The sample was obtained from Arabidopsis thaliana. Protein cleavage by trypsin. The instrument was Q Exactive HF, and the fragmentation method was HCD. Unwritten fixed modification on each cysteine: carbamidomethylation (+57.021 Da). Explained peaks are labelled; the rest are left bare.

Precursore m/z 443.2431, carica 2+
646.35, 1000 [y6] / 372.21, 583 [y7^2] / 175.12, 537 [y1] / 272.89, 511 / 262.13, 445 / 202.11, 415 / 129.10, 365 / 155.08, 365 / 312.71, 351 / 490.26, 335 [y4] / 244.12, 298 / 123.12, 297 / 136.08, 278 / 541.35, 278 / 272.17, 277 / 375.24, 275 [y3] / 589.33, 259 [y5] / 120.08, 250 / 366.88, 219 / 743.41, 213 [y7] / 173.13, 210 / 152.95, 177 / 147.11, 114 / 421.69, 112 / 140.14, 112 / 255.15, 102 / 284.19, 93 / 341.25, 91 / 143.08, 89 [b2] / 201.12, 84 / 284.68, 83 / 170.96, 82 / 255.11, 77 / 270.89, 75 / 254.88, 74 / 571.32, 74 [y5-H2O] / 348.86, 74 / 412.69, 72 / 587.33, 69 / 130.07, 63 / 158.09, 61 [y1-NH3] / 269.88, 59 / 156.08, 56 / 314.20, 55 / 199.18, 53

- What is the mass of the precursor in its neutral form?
  First m/z − 1.00728, then × 2: 884.472 Da.

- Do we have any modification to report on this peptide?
  Negative.

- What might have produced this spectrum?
  AAPGVDLSR
ID confidence: 0.99

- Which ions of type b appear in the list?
  b2.